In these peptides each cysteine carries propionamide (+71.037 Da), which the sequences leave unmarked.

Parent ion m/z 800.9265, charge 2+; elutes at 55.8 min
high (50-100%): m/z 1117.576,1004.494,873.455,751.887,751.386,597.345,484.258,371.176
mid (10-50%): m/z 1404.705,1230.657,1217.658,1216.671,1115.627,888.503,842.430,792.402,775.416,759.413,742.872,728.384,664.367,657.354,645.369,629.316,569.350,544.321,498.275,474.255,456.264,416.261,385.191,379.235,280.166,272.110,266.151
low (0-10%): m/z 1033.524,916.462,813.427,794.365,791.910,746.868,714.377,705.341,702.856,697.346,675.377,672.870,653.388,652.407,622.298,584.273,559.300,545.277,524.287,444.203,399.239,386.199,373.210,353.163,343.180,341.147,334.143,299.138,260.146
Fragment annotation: a3 at 343.180; b3-H2O at 353.163; b3 at 371.176; internal PCI at 385.191; y3-NH3 at 399.239; y3 at 416.261; a4 at 456.264; b4 at 484.258; internal PCIL at 498.275; y4 at 544.321; y9 2+ at 559.300; a5 at 569.350; b5 at 597.345; internal PCILM at 629.316; y5 at 645.369; y11 2+ at 702.856; b6 at 728.384; y12-NH3 2+ at 742.872; y12 2+ at 751.386; y12 2+ 13C at 751.887; y6 at 759.413; p-H2O 2+ at 791.910; p-NH3 2+ at 792.402; b7 at 842.430; y7 at 873.455; y8 at 1004.494; y9 at 1117.576; y10 at 1230.657; y11 at 1404.705
Candidate: VPCILMNNTQQLR (confidence 99%)
Mods: only the fixed ones | Formula: C67H117N21O20S2 | Matched intensity: 73% | Bond coverage: 10 of 12 | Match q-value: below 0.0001 | Taxon: Homo sapiens | Observed mass: 1599.838 Da | Residues whose order the peaks leave open: Q11-R13
Further peaks fit a co-eluting peptide: GISQTNLITTVTPEK, 2+, precursor 801.45. Ions: y3 at 373.210; y4 at 474.255; b7 at 714.377; y7 at 775.416; y8 at 888.503; y10 at 1115.627

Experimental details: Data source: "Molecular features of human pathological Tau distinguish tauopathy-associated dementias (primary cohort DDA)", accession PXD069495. The sample originates from Homo sapiens. Recorded for this sample: material: cerebral cortex; clinical group: chronic traumatic encephalopathy; extract: sarkosyl-insoluble fraction. Digestion of the proteins employed trypsin. Note that the instrument was timsTOF Pro.